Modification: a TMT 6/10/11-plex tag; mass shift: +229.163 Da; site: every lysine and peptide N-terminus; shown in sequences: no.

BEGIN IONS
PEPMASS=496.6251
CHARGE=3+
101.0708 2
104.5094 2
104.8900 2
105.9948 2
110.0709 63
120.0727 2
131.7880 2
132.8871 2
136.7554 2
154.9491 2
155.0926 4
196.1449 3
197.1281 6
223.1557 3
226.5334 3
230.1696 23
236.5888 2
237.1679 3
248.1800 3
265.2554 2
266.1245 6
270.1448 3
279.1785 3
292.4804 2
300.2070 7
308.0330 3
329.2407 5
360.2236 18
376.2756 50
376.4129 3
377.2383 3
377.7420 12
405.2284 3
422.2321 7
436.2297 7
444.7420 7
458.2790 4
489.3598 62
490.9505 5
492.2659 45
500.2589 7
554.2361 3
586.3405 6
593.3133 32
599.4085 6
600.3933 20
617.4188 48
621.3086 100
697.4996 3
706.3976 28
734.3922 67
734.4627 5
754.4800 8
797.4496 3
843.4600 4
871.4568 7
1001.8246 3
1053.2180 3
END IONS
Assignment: FDELHQLK
Chance of being right: 99%
PTMs: only the fixed ones
Chemical formula: C63[13C]8H112N14[15N]2O18
Explained intensity: 82%
Bond coverage: 7 of 7
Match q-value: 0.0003
Protein: DLG associated protein 1 (DLGAP1, A0A8I3RRA1)
Organism: Canis lupus
Neutral mass: 1486.853 Da
Order not shown by the fragments: none
Ions assigned: 376.2756 y1 +K | 489.3598 y2 +L | 617.4188 y3 +Q | 754.4800 y4 +H | 377.7420 y4^2+ | 377.2383 b1 +F | 492.2659 b2 +D | 621.3086 b3 +E | 734.3922 b4 +L | 871.4568 b5 +H | 436.2297 b5^2+ | 500.2589 b6^2+ +Q | 599.4085 y3-H2O | 600.3933 y3-NH3 | 593.3133 a3 | 706.3976 a4 | 843.4600 a5 | 490.9505 p-NH3^3+ | 266.1245 HQ internal | 101.0708 immonium Q | 110.0709 immonium H | 230.1696 cleaved tag

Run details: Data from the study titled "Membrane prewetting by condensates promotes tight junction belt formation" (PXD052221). Source organism: Canis lupus familiaris. Conditions of this sample: strain: MDCK-II. The peptides result from digestion with trypsin. Measured on Orbitrap Fusion Lumos.